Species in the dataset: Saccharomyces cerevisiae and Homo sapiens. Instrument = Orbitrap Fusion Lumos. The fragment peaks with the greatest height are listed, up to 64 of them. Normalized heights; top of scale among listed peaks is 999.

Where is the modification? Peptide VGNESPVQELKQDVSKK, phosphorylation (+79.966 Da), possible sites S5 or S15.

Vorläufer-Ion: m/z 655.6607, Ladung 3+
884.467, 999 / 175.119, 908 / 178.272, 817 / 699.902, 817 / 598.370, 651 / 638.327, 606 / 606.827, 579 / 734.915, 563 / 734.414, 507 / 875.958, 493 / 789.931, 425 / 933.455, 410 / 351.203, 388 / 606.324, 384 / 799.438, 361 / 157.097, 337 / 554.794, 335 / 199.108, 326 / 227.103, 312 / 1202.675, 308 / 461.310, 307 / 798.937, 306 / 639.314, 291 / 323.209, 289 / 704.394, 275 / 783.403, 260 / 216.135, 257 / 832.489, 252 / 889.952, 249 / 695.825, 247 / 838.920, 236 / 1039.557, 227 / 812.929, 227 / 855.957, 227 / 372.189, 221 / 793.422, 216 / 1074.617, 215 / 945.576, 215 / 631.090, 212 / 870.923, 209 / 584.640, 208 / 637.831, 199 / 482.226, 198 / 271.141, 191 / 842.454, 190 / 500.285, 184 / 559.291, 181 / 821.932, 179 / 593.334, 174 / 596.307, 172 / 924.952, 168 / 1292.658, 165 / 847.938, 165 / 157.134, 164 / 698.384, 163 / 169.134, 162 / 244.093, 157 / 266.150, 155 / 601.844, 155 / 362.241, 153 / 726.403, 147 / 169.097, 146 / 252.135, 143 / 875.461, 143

y4 at 461.310, y12(2+) at 699.902 and y10 at 1202.675 can be explained by S5 but not by S15. Modified at S5: VGNES[Phospho]PVQELKQDVSKK.

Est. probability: 99%
Peak annotations: 362.241 y3 +SKK | 461.310 y4 +V | 704.394 y6 +QD | 832.489 y7 +K | 945.576 y8 +L | 1074.617 y9 +E | 1202.675 y10 +Q | 601.844 y10(2+) | 699.902 y12(2+) +PV | 783.403 y13(2+) +S[Phospho] | 933.455 y16(2+) +GNE | 157.097 b2 +VG | 271.141 b3 +N | 593.334 y10-NH3(2+) | 734.414 y13-H3PO4(2+) | 798.937 y14-H3PO4(2+) | 838.920 y14-H2O(2+) | 855.957 y15-H3PO4(2+) | 884.467 y16-H3PO4(2+) | 372.189 int. KQD | 734.915 y13-H3PO4(2+) iso1 | 799.438 y14-H3PO4(2+) iso1